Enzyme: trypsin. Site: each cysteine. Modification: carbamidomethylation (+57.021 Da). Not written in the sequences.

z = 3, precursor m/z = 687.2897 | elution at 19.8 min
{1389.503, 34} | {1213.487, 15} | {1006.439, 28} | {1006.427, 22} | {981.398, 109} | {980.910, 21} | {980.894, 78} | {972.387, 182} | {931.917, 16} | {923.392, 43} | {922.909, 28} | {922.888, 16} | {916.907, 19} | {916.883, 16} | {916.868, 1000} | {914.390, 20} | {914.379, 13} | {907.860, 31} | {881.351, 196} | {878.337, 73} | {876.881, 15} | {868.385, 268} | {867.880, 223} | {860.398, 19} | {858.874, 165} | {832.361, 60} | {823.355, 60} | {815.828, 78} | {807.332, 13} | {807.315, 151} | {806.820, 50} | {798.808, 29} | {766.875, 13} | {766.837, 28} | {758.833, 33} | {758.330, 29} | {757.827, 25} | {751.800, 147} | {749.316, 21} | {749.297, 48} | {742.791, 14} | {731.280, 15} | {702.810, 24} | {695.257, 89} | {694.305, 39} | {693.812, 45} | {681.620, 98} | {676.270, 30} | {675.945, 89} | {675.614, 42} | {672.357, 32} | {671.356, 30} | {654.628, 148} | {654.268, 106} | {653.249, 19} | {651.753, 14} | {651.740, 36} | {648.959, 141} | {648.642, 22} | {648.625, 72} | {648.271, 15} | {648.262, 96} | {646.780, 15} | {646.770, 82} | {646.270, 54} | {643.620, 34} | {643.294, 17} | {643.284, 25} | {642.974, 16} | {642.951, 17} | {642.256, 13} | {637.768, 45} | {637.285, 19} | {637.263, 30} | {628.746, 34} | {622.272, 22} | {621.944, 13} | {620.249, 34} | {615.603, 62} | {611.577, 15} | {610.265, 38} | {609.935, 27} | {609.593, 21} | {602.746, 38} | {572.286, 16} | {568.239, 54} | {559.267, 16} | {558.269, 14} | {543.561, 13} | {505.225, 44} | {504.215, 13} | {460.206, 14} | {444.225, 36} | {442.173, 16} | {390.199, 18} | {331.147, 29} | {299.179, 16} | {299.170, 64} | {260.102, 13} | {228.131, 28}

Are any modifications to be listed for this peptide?
Yes. Modification list: phosphorylation on S8.

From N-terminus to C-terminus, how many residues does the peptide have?
A total of 17 residues.

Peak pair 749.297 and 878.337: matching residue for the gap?
The match is glutamate (E): gap 129.040, residue mass 129.043.

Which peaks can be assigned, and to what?
390.199 -> y3 +NEK; 505.225 -> y4 +D; 620.249 -> y5 +D; 749.297 -> y6 +E; 878.337 -> y7 +E; 1006.427 -> y8 +K; 568.239 -> y9^2+ +E; 651.740 -> y10^2+ +S[Phospho]; 1389.503 -> y11 +S; 695.257 -> y11^2+; 751.800 -> y12^2+ +I; 815.828 -> y13^2+ +Q; 881.351 -> y14^2+ +M; 916.868 -> y15^2+ +A; 611.577 -> y15^3+; 980.894 -> y16^2+ +Q; 654.268 -> y16^3+; 228.131 -> b2 +VQ; 299.170 -> b3 +A; 558.269 -> b5 +MQ; 671.356 -> b6 +I; 731.280 -> y6-H2O; 602.746 -> y10-H3PO4^2+; 646.270 -> y11-H3PO4^2+; 702.810 -> y12-H3PO4^2+; 742.791 -> y12-H2O^2+; 766.837 -> y13-H3PO4^2+; 806.820 -> y13-H2O^2+; 807.315 -> y13-NH3^2+; 832.361 -> y14-H3PO4^2+; 867.880 -> y15-H3PO4^2+; 907.860 -> y15-H2O^2+; 931.917 -> y16-H3PO4^2+; 972.387 -> y16-NH3^2+; 654.628 -> parent-H3PO4^3+; 681.620 -> parent-NH3^3+; 444.225 -> AMQI internal; 646.770 -> y11-H3PO4^2+ iso1; 868.385 -> y15-H3PO4^2+ iso1; 981.398 -> y16^2+ iso1

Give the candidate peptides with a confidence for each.
VQAMQISS[Phospho]EKEEDDNEK (prob. 95%)